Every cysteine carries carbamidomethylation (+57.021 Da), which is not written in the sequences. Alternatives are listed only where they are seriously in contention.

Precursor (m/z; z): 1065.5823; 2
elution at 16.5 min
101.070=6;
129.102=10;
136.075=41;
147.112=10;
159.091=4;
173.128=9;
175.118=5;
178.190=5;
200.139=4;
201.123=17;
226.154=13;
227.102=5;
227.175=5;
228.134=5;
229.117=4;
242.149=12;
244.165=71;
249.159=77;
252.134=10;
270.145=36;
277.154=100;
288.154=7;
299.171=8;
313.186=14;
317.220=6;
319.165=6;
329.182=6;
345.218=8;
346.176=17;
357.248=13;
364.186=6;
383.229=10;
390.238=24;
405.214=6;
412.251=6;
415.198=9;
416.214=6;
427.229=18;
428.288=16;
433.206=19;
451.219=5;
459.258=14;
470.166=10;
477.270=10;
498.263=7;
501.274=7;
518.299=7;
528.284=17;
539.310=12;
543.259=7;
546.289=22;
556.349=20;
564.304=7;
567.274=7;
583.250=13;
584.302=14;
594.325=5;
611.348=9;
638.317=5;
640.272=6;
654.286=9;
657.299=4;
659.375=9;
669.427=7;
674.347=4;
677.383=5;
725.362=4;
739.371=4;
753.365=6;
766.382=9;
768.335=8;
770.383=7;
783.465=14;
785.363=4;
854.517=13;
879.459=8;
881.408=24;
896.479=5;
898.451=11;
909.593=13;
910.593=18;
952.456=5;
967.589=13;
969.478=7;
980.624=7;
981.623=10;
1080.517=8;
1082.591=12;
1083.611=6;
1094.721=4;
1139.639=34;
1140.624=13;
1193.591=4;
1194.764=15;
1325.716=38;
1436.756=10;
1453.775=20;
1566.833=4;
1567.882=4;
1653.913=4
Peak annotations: {"147.112": "y1 +K", "244.165": "y2 +P", "357.248": "y3 +L", "428.288": "y4 +A", "556.349": "y5 +Q", "669.427": "y6 +I", "783.465": "y7 +N", "967.589": "y9 +LA", "1139.639": "y11 +GD", "1325.716": "y12 +W", "1453.775": "y13 +Q", "277.154": "b2 +YL", "390.238": "b3 +L", "477.270": "b4 +S", "564.304": "b5 +S", "677.383": "b6 +I", "129.102": "y1-18", "226.154": "y2-18", "1436.756": "y13-17", "459.258": "b4-18", "546.289": "b5-18", "659.375": "b6-18", "249.159": "a2", "173.128": "int LS-28", "200.139": "int NI-28", "201.123": "int LS", "227.175": "int LL", "228.134": "int NI", "229.117": "int DL", "242.149": "int IQ", "270.145": "int LSS-18", "288.154": "int LSS", "299.171": "int LAN", "313.186": "int IQA", "329.182": "int SIQ", "412.251": "int LANI", "416.214": "int SSIQ", "427.229": "int ANIQ", "101.070": "imm(Q)", "136.075": "imm(Y)", "159.091": "imm(W)"}
Top hit: YLLSSIQWGDLANIQALPK [99%]
Modifications: none | Theoretical neutral mass: 2129.1521 Da | Error: -1.0 ppm | Matched intensity: 61% | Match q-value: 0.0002 | Observed mass: 2129.150 Da

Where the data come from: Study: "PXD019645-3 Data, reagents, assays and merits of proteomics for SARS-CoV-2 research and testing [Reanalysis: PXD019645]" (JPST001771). Sample details: material: cells. Peptides were generated by digestion with trypsin. Instrument = Orbitrap Fusion Lumos.